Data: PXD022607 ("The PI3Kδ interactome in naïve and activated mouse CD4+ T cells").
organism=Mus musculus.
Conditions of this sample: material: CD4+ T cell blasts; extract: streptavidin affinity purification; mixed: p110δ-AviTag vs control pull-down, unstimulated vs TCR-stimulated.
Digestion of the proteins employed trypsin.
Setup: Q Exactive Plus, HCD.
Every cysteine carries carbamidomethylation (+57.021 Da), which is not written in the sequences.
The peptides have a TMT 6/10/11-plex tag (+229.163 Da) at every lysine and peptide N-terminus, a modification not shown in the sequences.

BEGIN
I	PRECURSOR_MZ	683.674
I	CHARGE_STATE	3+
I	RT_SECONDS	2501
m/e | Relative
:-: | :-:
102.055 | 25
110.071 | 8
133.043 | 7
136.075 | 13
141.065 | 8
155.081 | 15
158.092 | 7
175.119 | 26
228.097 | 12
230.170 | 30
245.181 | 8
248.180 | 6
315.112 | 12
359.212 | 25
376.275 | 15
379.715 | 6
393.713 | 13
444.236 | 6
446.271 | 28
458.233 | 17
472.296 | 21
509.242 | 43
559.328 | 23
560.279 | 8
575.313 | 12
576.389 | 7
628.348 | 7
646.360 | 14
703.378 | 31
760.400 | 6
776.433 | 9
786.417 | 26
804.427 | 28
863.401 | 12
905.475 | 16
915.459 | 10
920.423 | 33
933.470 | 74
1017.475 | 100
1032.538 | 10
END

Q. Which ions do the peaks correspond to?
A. y1 175.119; y4 446.271; y5 575.313; y7 863.401; y8 920.423; y9 1017.475; y9 2+ 509.242; b1 359.212; b2 472.296; b3 559.328; b4 646.360; b5 703.378; b6 804.427; b7 933.470; b8 1032.538; y1-NH3 158.092; b4-H2O 628.348; b6-H2O 786.417; b7-H2O 915.459; a6 776.433; a7 905.475; int(PG) 155.081; int(PGC) 315.112; E immonium 102.055; C(cam) immonium 133.043; whole tag 230.170

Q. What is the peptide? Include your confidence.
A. ELSSGTEVPGCQEGLTR
Posterior probability: 99%

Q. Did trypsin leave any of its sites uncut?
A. None present.

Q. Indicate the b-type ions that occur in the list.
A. b1, b2, b3, b4, b5, b6, b7 and b8.

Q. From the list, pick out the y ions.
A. y1, y4, y5, y7, y8 and y9.

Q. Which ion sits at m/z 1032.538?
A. Identity of m/z 1032.538: b8 - the first 8 residues (ELSSGTEV), charge 1+.